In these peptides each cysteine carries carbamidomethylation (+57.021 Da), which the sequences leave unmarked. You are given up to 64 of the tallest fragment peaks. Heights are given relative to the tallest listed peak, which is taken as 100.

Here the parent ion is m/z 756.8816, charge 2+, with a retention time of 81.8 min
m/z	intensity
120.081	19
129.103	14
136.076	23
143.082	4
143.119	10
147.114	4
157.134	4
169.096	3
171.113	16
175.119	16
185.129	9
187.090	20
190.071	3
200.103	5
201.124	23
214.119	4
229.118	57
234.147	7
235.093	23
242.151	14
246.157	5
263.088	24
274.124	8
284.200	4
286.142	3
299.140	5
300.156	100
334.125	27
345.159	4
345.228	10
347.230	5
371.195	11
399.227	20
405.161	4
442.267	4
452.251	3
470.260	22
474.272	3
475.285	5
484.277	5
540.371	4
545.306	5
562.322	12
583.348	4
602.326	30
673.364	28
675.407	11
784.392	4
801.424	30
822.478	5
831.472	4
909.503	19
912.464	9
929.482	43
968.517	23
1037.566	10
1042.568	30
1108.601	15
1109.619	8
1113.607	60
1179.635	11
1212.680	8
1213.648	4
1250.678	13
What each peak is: 334.13 = b3, 263.09 = b2, 235.09 = a2, 120.08 = imm(F), 909.50 = y9, 1108.60 = y11, 129.10 = y1-H2O, 242.15 = int. GAI, 1250.68 = y13, 562.32 = y6, 675.41 = y7, 1179.64 = y12, 1037.57 = y10, 274.12 = int. MAA, 234.15 = y2, 822.48 = y8, 347.23 = y3, 475.29 = y5, 147.11 = y1, 405.16 = b4, 214.12 = int. AAA, 345.16 = int. MAAA
Peptide: MMAAAQSFISGAISK - high, 99%
Mods: none | Precursor error: +0.7 ppm | Intensity explained: 27% | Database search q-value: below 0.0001 | From protein: Vitamin B12-dependent ribonucleotide reductase (Pden_1384, A1B1U1) | Residues: 865-879 | Neutral mass: 1511.749 Da
Probably mixed in: DLAVALQQAGAEVAR (2+), giving 175.12 = y1, 229.12 = b2, 246.16 = y2, 300.16 = b3, 345.23 = y3, 399.23 = b4, 470.26 = b5, 474.27 = y4, 545.31 = y5, 583.35 = b6, 602.33 = y6, 673.36 = y7, 801.42 = y8, 929.48 = y9, 1042.57 = y10, 1113.61 = y11, 1212.68 = y12

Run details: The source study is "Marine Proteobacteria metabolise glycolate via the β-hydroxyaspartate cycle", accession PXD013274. The sample was sourced from Paracoccus denitrificans PD1222. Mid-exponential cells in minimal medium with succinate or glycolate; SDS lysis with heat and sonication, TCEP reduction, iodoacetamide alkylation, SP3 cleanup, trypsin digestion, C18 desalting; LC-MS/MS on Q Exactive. Experimental condition: strain: PD1222; material: cells; time: mid-exponential phase; extract: SDS lysate, tryptic peptides (SP3). Protease for the digest: trypsin. Tandem mass spectra were obtained on Q Exactive.